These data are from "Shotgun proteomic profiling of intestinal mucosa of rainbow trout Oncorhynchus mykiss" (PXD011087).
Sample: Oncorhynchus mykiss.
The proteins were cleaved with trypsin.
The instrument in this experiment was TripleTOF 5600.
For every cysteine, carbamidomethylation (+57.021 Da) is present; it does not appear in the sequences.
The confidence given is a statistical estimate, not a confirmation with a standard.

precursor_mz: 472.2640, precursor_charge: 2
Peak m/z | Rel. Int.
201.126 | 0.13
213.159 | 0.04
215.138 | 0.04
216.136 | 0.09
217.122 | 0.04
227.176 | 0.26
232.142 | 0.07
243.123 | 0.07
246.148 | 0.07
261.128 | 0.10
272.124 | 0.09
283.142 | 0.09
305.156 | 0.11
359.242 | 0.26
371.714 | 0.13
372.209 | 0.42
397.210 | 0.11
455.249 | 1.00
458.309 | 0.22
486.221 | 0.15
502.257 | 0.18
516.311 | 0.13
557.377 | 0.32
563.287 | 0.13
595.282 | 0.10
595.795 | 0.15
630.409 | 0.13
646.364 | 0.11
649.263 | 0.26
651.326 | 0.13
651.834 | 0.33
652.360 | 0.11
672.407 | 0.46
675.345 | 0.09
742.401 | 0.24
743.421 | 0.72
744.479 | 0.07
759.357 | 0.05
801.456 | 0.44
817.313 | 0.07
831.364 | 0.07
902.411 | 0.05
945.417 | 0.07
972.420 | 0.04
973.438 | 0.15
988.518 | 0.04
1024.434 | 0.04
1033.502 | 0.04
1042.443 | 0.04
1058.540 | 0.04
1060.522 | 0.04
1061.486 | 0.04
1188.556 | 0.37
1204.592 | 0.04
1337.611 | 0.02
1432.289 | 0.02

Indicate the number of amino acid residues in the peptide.
Number of residues: 9.

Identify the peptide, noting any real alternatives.
AAEDVVALR
Confidence: very high, 99%

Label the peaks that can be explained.
272.124 -> b_3; 359.242 -> y_3; 458.309 -> y_4; 486.221 -> b_5; 557.377 -> y_5; 672.407 -> y_6; 801.456 -> y_7

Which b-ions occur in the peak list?
b3 and b5.